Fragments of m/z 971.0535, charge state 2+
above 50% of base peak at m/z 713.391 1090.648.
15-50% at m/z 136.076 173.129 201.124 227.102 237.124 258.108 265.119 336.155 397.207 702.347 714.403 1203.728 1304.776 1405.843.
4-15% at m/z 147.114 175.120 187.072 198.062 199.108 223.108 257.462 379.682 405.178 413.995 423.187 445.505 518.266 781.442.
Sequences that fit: {"TYASLTTLPVLATIVSYK": 0.99}
PTMs: none
Mass error: +2.8 ppm
Explained intensity: 66%
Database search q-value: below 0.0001
Protein's organism: Mus musculus
Precursor neutral mass: 1940.092 Da
Fragment matches: [(1090.65, "y10"), (173.13, "internal-SL-CO"), (237.12, "a2"), (136.08, "imm. Y"), (265.12, "b2"), (1304.78, "y12"), (1405.84, "y13"), (1203.73, "y11"), (336.16, "b3"), (397.21, "y3"), (201.12, "internal-SL"), (405.18, "b4-H2O"), (781.44, "y7"), (518.27, "b5-H2O"), (423.19, "b4"), (147.11, "y1")]

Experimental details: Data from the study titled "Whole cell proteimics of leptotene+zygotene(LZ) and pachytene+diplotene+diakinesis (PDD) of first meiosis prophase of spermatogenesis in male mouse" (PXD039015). This sample is of Mus musculus origin. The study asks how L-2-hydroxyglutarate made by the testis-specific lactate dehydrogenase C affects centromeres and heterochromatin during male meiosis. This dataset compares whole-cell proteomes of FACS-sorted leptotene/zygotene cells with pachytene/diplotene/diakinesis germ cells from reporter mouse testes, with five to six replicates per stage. Proteolysis was carried out with trypsin. Note that the data were acquired on Q Exactive Plus with HCD fragmentation.